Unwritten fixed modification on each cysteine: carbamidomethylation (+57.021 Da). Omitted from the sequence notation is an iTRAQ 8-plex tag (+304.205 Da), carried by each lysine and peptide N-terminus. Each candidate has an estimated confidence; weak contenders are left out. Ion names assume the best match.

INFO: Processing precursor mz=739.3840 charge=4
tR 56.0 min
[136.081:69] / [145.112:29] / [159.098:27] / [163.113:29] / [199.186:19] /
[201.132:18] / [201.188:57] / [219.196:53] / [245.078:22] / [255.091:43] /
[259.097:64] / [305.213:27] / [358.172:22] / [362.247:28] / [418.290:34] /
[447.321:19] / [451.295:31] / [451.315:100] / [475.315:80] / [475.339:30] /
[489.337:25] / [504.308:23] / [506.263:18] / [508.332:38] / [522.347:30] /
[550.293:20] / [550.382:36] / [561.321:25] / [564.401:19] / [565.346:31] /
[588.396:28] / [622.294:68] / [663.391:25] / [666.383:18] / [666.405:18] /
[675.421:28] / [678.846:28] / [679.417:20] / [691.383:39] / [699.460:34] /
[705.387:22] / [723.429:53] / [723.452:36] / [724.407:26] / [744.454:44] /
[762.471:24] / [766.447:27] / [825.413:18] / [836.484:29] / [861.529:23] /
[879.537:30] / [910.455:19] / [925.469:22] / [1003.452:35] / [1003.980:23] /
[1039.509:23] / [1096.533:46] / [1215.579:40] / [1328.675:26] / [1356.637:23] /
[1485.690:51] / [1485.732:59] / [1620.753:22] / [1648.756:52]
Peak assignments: [(451.315, "y1 +K"), (666.405, "y3 +TN"), (723.429, "y4 +G"), (504.308, "b2 +AQ"), (561.321, "b3 +G"), (910.455, "b6 +PHD"), (1039.509, "b7 +E"), (1096.533, "b8 +G"), (622.294, "b9++ +F"), (678.846, "b10++ +L"), (1485.732, "b11 +E"), (305.213, "tag ion")]
Shortlist:
1) AQGPHDEGFLEYLEDIIGTNK: high
Molecular formula: C118[13C]14H204N32[15N]2O42; Mass error: -7.2 ppm; Matched intensity: 23%; Cleavages seen: 11 of 20; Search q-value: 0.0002; Residues whose order the peaks leave open: A1-Q2, P4-D6, Y12-I17, T19-N20

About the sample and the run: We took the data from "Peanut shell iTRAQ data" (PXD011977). Taxon: Arachis hypogaea. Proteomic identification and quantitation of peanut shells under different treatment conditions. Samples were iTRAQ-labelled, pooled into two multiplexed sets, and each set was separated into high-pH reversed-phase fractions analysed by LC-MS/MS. Sample details: run type: fraction series; material: shell; extract: high-pH reversed-phase peptide fraction; itraq channels: mixed treatment conditions. Proteins were digested with trypsin. MS used: TripleTOF 5600.